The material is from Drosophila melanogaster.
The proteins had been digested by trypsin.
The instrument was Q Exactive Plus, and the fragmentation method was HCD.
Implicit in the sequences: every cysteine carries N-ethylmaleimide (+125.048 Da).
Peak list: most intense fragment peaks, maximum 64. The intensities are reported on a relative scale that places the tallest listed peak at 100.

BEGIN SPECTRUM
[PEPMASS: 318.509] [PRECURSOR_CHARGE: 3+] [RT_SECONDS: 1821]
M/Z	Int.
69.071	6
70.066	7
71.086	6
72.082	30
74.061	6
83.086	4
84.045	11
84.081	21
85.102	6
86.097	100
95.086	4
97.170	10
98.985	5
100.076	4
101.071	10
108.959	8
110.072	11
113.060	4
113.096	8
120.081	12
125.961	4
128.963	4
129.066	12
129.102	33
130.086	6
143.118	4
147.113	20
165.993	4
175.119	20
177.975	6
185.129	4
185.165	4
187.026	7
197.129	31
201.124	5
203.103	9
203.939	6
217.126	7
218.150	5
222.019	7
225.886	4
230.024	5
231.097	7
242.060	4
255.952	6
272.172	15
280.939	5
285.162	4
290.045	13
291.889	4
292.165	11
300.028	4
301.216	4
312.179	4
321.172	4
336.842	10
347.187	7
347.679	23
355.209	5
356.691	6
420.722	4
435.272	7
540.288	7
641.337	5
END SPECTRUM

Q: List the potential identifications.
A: LGAATEVHR [strong, 90%]

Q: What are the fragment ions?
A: 86.097 [Imm-L/I] | 72.082 [Imm-V] | 175.119 [y1+] | 110.072 [Imm-H] | 84.045 [Imm-E-H2O] | 540.288 [y4+] | 356.691 [y6++] | 74.061 [Imm-T] | 641.337 [y5+] | 420.722 [y8++] | 321.172 [y5++] | 143.118 [a2+] | 312.179 [y2+]

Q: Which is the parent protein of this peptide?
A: RNA helicase (Rs1, Q7JQN4), residues 691 to 699.

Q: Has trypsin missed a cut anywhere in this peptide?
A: It has none.

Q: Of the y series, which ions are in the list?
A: y1, y2, y4, y5, y6 and y8.